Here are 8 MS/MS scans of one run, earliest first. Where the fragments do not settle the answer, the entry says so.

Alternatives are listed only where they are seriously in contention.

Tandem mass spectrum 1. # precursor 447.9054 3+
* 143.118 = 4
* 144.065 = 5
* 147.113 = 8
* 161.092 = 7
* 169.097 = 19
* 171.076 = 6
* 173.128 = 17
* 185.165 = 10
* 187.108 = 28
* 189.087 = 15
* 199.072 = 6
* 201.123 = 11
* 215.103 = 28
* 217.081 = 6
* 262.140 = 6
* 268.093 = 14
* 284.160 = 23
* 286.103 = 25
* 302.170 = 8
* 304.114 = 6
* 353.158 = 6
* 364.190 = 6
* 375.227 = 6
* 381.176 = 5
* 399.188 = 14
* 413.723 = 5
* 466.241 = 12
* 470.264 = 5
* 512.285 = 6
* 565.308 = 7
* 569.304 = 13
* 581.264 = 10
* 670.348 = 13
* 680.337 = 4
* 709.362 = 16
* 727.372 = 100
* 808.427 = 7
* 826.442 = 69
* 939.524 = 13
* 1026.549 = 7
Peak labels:
  147.113 y1 +K
  262.140 y2 +D
  375.227 y3 +L
  512.285 y4 +H
  569.304 y5 +G
  670.348 y6 +T
  727.372 y7 +G
  364.190 y7²⁺
  826.442 y8 +V
  413.723 y8²⁺
  939.524 y9 +L
  470.264 y9²⁺
  1026.549 y10 +S
  215.103 b2 +VD
  709.362 y7-H2O
  808.427 y8-H2O
  187.108 a2
  161.092 int(TS-CO)
  171.076 int(TS-H2O)
  173.128 int(SL-CO)
  189.087 int(TS)
  199.072 int(DT-H2O)
  201.123 int(SL)
  217.081 int(DT)
  284.160 int(TSL-H2O)
  286.103 int(DTS-H2O)
  302.170 int(TSL)
  304.114 int(DTS)
  353.158 int(GTGH)
Suggested sequence: VDTSLVGTGHLDK
Match confidence: 0.99
Formula: C57H96N16O21 | Matched intensity: 82% | Bonds covered: 11 of 12 | Stretches of unproven order: V1-D2

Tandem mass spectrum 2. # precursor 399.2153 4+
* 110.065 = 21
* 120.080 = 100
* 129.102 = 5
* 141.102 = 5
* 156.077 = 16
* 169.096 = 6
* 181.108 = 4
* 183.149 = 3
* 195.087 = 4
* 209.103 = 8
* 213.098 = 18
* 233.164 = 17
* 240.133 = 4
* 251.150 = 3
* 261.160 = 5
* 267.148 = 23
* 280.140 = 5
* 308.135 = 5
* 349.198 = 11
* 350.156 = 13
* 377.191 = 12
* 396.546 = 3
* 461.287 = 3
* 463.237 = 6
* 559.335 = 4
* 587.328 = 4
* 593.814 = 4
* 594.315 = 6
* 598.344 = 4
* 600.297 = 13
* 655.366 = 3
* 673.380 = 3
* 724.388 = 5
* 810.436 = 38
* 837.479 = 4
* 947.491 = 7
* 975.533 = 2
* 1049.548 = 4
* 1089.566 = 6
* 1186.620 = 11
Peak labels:
  156.077 y1 +H
  213.098 y2 +G
  350.156 y3 +H
  463.237 y4 +L
  600.297 y5 +H
  810.436 y7 +PI
  947.491 y8 +H
  1089.566 y10 +AA
  1186.620 y11 +P
  593.814 y11²⁺
  261.160 b2 +IF
  195.087 y2-H2O
  233.164 a2
  141.102 int(PA-CO)
  169.096 int(PA)
  181.108 int(AH-CO)
  209.103 int(AH)
  240.133 int(PAA)
  251.150 int(IH)
  280.140 int(AAH)
  377.191 int(PAAH)
  461.287 int(PIHL)
  587.328 int(PAAHPI)
  598.344 int(PIHLH)
  655.366 int(PIHLHG)
  120.080 immonium F
Suggested sequence: IFFPAAHPIHLHGH
Match confidence: 0.99
Formula: C78H108N22O15 | Matched intensity: 76% | Bonds covered: 10 of 13 | Stretches of unproven order: I1-F2, P8-I9

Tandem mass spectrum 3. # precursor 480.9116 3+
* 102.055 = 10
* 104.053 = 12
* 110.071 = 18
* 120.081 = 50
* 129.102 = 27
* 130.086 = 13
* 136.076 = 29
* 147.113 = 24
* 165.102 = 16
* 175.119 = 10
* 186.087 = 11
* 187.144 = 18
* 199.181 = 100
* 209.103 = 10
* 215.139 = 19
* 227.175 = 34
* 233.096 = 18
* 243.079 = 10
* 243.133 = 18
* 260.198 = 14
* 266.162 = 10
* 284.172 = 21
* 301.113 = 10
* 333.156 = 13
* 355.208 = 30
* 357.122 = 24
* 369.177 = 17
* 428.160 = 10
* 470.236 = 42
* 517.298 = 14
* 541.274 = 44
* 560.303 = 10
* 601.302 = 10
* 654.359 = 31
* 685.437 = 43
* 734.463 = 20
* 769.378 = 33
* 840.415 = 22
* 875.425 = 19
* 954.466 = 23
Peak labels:
  147.113 y1 +K
  284.172 y2 +H
  355.208 y3 +A
  470.236 y4 +N[Deamidated]
  541.274 y5 +A
  654.359 y6 +L
  769.378 y7 +D
  840.415 y8 +A
  954.466 y9 +N
  227.175 b2 +LL
  601.302 b5 +EMN
  129.102 y1-H2O
  130.086 y1-NH3
  266.162 y2-H2O
  199.181 a2
  186.087 int(NA)
  209.103 int(AH)
  215.139 int(LE-CO)
  243.133 int(LE)
  301.113 int(NAD)
  102.055 immonium E
  104.053 immonium M
  110.071 immonium H
Suggested sequence: LLEMNADLAN[Deamidated]AHK
Match confidence: 0.99
Formula: C61H101N17O21S | Matched intensity: 63% | Bonds covered: 10 of 12 | Stretches of unproven order: E3-M4

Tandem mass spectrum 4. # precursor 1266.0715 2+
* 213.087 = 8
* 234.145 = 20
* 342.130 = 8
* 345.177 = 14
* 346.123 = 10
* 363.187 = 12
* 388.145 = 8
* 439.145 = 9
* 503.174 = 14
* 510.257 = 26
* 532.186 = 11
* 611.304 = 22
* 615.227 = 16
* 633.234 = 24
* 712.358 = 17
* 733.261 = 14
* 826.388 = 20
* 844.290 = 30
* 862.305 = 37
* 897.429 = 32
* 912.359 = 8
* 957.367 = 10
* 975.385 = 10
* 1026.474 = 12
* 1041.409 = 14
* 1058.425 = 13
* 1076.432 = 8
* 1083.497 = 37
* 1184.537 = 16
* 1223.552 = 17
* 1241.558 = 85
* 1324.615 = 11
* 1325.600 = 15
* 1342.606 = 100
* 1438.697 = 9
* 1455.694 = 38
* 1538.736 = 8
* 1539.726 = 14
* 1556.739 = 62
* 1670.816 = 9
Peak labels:
  234.145 y2 +SK
  363.187 y3 +E
  510.257 y4 +F
  611.304 y5 +T
  712.358 y6 +T
  826.388 y7 +N
  897.429 y8 +A
  1026.474 y9 +E
  1083.497 y10 +G
  1184.537 y11 +T
  1241.558 y12 +G
  1342.606 y13 +T
  1455.694 y14 +L
  1556.739 y15 +T
  862.305 b8
  975.385 b9 +I
  1076.432 b10 +T
  345.177 y3-H2O
  1223.552 y12-H2O
  1324.615 y13-H2O
  1325.600 y13-NH3
  1538.736 y15-H2O
  1539.726 y15-NH3
  615.227 b6-H2O
  844.290 b8-H2O
  1058.425 b10-H2O
  388.145 int(GTND)
Suggested sequence: [Carbamyl]-STENGTNDITLTGTGEANTTFESK
Match confidence: 0.85
Formula: C102H163N29O46 | Matched intensity: 83% | Bonds covered: 15 of 23 | Stretches of unproven order: S1-D8, S23-K24

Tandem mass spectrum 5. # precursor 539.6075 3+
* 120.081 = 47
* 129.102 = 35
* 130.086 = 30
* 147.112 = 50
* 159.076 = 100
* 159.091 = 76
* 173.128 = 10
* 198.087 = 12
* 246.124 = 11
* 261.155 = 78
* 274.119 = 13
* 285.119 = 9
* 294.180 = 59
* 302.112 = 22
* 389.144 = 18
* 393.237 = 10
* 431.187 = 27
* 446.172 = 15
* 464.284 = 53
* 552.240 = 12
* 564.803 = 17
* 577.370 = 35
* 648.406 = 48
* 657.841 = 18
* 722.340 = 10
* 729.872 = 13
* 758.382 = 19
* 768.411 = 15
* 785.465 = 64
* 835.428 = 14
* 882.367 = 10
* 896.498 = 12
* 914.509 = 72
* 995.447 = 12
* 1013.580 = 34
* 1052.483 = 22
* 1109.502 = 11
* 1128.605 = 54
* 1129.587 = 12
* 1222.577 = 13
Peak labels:
  147.112 y1 +K
  294.180 y2 +F
  464.284 y4 +GL
  577.370 y5 +I
  648.406 y6 +A
  785.465 y7 +H
  393.237 y7²⁺
  914.509 y8 +E
  1013.580 y9 +V
  1128.605 y10 +D
  564.803 y10²⁺
  657.841 y11²⁺ +W
  729.872 y13²⁺ +GS
  758.382 y14²⁺ +G
  159.076 b2 +TG
  129.102 y1-H2O
  130.086 y1-NH3
  896.498 y8-H2O
  198.087 b3-H2O
  285.119 b4-H2O
  246.124 int(SW-CO)
  274.119 int(SW)
  302.112 int(WD)
  389.144 int(SWD)
  120.081 immonium F
  159.091 immonium W
Suggested sequence: TGGSWDVEHAIGLFK
Match confidence: 0.99
Formula: C74H109N19O22 | Matched intensity: 78% | Bonds covered: 12 of 14 | Stretches of unproven order: G3-S4, G12-L13

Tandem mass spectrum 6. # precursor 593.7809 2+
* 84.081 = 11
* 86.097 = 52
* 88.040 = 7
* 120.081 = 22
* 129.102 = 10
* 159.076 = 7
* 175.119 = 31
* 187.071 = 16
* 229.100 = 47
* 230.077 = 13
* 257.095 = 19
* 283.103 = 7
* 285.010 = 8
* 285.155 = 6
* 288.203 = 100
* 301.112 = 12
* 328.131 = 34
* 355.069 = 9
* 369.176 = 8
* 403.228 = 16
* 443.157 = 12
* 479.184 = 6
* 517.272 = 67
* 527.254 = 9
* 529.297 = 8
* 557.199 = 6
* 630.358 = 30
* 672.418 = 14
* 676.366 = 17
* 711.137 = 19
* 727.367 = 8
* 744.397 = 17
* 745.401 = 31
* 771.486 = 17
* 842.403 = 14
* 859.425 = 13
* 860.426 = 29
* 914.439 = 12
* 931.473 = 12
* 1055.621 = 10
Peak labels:
  175.119 y1 +R
  288.203 y2 +L
  403.228 y3 +D
  517.272 y4 +N
  630.358 y5 +I
  744.397 y6 +N
  859.425 y7 +D
  257.095 b2 +C[Pyro-carbamidomethyl]L
  328.131 b3 +A
  443.157 b4 +D
  557.199 b5 +N
  727.367 y6-NH3
  842.403 y7-NH3
  229.100 a2
  159.076 int(AD-CO)
  187.071 int(AD)
  230.077 int(DN)
  301.112 int(ADN)
  86.097 immonium L/I
  88.040 immonium D
Suggested sequence: C[Pyro-carbamidomethyl]LADNINDLR
Match confidence: 0.75

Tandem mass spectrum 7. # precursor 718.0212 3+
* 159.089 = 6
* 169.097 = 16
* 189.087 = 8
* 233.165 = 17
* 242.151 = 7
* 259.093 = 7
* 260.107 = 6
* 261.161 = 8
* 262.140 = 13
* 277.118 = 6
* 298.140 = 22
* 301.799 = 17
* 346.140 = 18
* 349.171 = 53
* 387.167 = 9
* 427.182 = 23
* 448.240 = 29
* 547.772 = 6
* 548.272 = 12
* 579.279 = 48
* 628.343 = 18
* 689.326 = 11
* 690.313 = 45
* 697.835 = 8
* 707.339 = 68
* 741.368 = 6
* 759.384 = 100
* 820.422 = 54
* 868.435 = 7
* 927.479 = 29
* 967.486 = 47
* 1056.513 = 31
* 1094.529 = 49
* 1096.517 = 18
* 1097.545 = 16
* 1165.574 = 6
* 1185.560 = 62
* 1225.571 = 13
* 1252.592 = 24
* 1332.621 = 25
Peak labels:
  262.140 y2 +DK
  349.171 y3 +S
  448.240 y4 +V
  579.279 y5 +M
  707.339 y6 +Q
  820.422 y7 +I
  967.486 y8 +F
  1096.517 y9 +E
  1225.571 y10 +E
  628.343 b5
  759.384 b6 +M
  927.479 b8 +PA
  1056.513 b9 +E
  1185.560 b10 +E
  1332.621 b11 +F
  689.326 y6-H2O
  690.313 y6-NH3
  741.368 b6-H2O
  169.097 int(PA)
  233.165 int(FI-CO)
  242.151 int(IQ)
  259.093 int(EE)
  260.107 int(QM)
  261.161 int(FI)
  277.118 int(EF)
  298.140 int(PAE)
  387.167 int(WEA)
  427.182 int(PAEE)
Suggested sequence: KLWEAMPAEEFIQMVSDK
Match confidence: 0.99
Formula: C97H150N22O29S2 | Matched intensity: 82% | Bonds covered: 11 of 17 | Stretches of unproven order: K1-A5, P7-A8, D17-K18

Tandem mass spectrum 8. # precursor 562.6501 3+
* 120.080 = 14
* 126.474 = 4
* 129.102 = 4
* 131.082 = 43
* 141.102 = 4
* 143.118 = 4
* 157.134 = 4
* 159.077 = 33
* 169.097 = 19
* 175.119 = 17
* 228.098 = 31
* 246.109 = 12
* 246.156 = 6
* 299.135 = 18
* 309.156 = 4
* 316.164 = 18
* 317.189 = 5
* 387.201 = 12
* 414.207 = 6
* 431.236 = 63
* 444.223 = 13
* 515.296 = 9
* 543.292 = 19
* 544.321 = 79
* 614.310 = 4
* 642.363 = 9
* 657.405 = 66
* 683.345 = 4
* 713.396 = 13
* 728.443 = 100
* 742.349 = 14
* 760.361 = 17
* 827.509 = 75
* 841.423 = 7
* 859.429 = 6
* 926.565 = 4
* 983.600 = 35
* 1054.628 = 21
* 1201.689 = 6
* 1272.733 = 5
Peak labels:
  175.119 y1 +R
  246.156 y2 +A
  317.189 y3 +A
  431.236 y4 +N
  544.321 y5 +L
  657.405 y6 +L
  728.443 y7 +A
  827.509 y8 +V
  926.565 y9 +V
  983.600 y10 +G
  1054.628 y11 +A
  1201.689 y12 +F
  1272.733 y13 +A
  159.077 b2 +SA
  246.109 b3 +S
  760.361 b9
  859.429 b10 +V
  414.207 y4-NH3
  228.098 b3-H2O
  299.135 b4-H2O
  742.349 b9-H2O
  841.423 b10-H2O
  131.082 a2
  141.102 int(AP-CO)
  169.097 int(AP)
  316.164 int(PAF)
  387.201 int(APAF)
  444.223 int(PAFAG)
  543.292 int(PAFAGV)
  120.080 immonium F
Suggested sequence: SASAPAFAGVVALLNAAR
Match confidence: 0.99
Formula: C75H124N22O22 | Matched intensity: 93% | Bonds covered: 15 of 17 | Stretches of unproven order: S1-A2, A4-P5

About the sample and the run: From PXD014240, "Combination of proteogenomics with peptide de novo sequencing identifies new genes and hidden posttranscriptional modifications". The analysed material came from Sordaria macrospora. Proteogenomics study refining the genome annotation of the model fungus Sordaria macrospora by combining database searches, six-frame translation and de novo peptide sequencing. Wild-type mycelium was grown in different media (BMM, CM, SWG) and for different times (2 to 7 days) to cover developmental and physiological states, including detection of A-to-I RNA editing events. Sample conditions: strain: R19027 (wild type); genotype: wild type; genome: PRJNA391581; material: mycelium; time: 7 days; medium: BMM liquid medium; method: trypsin digestion, pH 8. The proteins were cleaved with trypsin.